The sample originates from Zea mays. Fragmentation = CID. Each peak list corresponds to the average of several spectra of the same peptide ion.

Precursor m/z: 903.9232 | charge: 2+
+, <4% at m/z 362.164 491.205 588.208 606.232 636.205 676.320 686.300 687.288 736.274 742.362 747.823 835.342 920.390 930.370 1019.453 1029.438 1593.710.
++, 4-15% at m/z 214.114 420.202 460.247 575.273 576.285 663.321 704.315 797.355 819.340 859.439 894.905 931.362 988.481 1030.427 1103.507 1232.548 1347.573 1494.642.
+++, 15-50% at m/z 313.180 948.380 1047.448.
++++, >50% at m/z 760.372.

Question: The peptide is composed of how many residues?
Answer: Length: 17 residues.

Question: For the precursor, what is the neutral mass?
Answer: Evaluating 2 × (m/z − 1.00728) gives 1805.832 Da.

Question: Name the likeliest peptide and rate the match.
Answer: NVVFDEDEVPSGVDASK - 99%

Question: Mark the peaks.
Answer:
y4+: 420.202
y6+: 576.285
y7+: 663.321
y8+: 760.372
y9+: 859.439
y10+: 988.481
y11+: 1103.507
y12+: 1232.548
y13+: 1347.573
y14+: 1494.642
y14++: 747.823
y15+: 1593.710
y15++: 797.355
b2+: 214.114
b3+: 313.180
b4+: 460.247
b5+: 575.273
b6+: 704.315
b7+: 819.340
b8+: 948.380
b9+: 1047.448
y8-H2O+: 742.362
b6-H2O+: 686.300
b6-NH3+: 687.288
b8-H2O+: 930.370
b8-NH3+: 931.362
b9-H2O+: 1029.438
b9-NH3+: 1030.427
a6+: 676.320
a8+: 920.390
a9+: 1019.453
parent-H2O++: 894.905
internal VFD: 362.164
internal VFDE: 491.205

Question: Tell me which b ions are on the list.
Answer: b2, b3, b4, b5, b6, b7, b8 and b9.